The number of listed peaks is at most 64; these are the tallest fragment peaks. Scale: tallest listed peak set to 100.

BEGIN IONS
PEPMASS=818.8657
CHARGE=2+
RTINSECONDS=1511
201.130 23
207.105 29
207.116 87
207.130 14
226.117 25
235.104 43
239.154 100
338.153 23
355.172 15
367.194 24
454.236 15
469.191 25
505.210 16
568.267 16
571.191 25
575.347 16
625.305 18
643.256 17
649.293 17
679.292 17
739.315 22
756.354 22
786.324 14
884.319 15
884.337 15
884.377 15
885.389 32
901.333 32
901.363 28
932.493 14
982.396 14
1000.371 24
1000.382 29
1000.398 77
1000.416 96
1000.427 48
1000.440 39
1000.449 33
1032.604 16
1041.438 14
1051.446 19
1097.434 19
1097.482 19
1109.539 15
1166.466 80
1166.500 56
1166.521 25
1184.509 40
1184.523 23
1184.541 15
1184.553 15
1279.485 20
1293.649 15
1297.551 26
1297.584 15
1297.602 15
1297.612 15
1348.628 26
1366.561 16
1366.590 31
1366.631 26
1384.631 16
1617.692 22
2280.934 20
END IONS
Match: VPQENGMEDPSISFS (0.98)
PTMs: none; Molecular formula: C69H105N17O27S; Calculated mass: 1635.7087 Da; Explained intensity: 28%; Protein: Nucleolar protein 56 (NOP56, O00567)
Explained peaks:
- 1166.466: b11-H2O
- 1000.398: b9
- 235.104: y2-H2O
- 1184.509: b11
- 885.389: b8
- 1366.590: b13-H2O
- 756.354: b7
- 739.315: b7-NH3
- 1097.482: b10
- 1051.446: y10-H2O
- 625.305: b6
- 568.267: b5
- 1384.631: b13
- 1297.584: b12
- 355.172: int PQE
- 454.236: b4
- 982.396: b9-H2O

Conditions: The sample originates from Homo sapiens. Recorded for this sample: run type: fraction series; strain: IHW09063; material: HLA-homozygous B lymphoblastoid cells; medium: RPMI with 15% fetal bovine serum and sodium pyruvate; extract: HLA-DQ-bound peptides (SPVL3 antibody affinity eluate); fraction: RP-HPLC fraction 21. Digestion protocol: none (no protease). MS/MS acquired on TripleTOF 5600.